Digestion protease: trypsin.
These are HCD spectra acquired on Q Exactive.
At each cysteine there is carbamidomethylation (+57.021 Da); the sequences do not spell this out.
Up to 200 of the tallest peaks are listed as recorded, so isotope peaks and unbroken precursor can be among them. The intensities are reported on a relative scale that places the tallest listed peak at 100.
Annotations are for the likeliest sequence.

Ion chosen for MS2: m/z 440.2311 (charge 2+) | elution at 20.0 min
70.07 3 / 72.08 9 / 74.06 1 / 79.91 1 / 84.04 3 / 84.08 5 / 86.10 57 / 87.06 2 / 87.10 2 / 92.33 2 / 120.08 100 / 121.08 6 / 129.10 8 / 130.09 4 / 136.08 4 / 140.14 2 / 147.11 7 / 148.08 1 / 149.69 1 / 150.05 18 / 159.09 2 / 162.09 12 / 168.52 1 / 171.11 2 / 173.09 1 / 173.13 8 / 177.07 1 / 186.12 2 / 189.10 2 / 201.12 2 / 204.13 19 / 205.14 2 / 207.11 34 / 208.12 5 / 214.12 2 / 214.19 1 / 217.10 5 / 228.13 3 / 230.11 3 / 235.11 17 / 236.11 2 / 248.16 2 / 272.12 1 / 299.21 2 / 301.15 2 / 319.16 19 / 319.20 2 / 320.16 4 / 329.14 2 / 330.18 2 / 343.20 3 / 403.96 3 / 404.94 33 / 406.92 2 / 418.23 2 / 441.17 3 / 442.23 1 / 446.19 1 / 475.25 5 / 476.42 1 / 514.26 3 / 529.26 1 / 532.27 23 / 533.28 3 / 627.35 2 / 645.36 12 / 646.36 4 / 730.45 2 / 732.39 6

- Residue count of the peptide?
  A total of 9 residues.

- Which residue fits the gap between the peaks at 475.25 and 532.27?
  A difference of 57.02 is observed; it matches glycine (G), residue mass 57.02.

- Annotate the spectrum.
  y1 at 147.11 | y2 at 204.13 | y3 at 319.16 | y4 at 418.23 | y5 at 475.25 | y6 at 532.27 | y7 at 645.36 | y8 at 732.39 | b2 at 235.11 | y1-H2O at 129.10 | y1-NH3 at 130.09 | y2-H2O at 186.12 | y3-H2O at 301.15 | b2-H2O at 217.10 | b3-H2O at 330.18 | a2 at 207.11 | int. LG at 171.11 | int. SL-CO at 173.13 | int. SL at 201.12 | int. GGV at 214.12 | int. LGG at 228.13 | int. GVN(deam) at 272.12 | int. GGVN(deam) at 329.14 | imm. V at 72.08 | imm. K-NH3 at 84.08 | imm. L/I at 86.10 | imm. F at 120.08 | imm. L/I iso1 at 87.10 | imm. F iso1 at 121.08 | y2 iso1 at 205.14 | a2 iso1 at 208.12 | b2 iso1 at 236.11 | y3 iso1 at 320.16 | y6 iso1 at 533.28 | y7 iso1 at 646.36

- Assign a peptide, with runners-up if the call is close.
  FSLGGVN(deam)GK [99%]